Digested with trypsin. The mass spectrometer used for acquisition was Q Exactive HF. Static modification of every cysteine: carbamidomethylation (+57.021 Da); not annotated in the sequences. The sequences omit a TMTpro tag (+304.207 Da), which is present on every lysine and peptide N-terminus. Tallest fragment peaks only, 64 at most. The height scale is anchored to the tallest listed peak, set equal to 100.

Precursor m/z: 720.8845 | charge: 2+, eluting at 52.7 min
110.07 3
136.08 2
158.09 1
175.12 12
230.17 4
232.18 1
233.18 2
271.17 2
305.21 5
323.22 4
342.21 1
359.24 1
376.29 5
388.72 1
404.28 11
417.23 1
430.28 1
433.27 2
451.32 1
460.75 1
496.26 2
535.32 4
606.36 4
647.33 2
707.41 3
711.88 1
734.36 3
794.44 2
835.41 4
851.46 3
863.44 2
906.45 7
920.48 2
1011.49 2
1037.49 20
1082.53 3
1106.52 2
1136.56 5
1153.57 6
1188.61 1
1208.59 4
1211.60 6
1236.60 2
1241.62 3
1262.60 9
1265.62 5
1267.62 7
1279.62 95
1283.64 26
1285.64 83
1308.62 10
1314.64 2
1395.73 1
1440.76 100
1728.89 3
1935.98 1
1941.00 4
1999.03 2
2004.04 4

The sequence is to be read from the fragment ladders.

Precursor neutral mass is 1439.754 Da (m/z 720.8845, charge state 2+).

The y series is read from the C-terminus and starts from water plus a proton (19.018):
y1 175.12: +156.10 = R
y3 359.24: +184.12 = possibly A + L/I (order not shown)
y4 430.28: +71.04 = A
y6 647.33: +217.05 = possibly C(+57.02) + G (order not shown)
y7 734.36: +87.03 = S
y8 835.41: +101.05 = T
y9 906.45: +71.04 = A
y10 1037.49: +131.04 = M
From the last y ion to the whole peptide (MH+): 403.27 = V with the terminal +304.21

b ladder (N-terminus first), start = proton (1.007):
b1 404.28: +403.27 = V with the terminal +304.21
b2 535.32: +131.04 = M
b3 606.36: +71.04 = A
b4 707.41: +101.05 = T
b5 794.44: +87.03 = S
b6 851.46: +57.02 = G
b7 1011.49: +160.03 = C(+57.02)
b8 1082.53: +71.04 = A
b9 1153.57: +71.04 = A
Step from the final b ion to the whole peptide (MH+ - H2O): 269.18 = possibly L/I + R (order not shown)

Joining the ladders at b 1153.57 and y 175.12: 113.08 = L/I

VMATSGCAAIR, calculated mass 1439.755 Da, is the peptide that was matched. Note that the steps do not separate L from I.

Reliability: secure
Annotated peaks:
158.09	y1-NH3
175.12	y1
271.17	y2-NH3
305.21	whole tag
342.21	y3-NH3
359.24	y3
376.29	a1
404.28	b1
430.28	y4
535.32	b2
606.36	b3
647.33	y6
707.41	b4
711.88	prec-H2O 2+
734.36	y7
794.44	b5
835.41	y8
851.46	b6
906.45	y9
1011.49	b7
1037.49	y10
1082.53	b8
1153.57	b9
1440.76	prec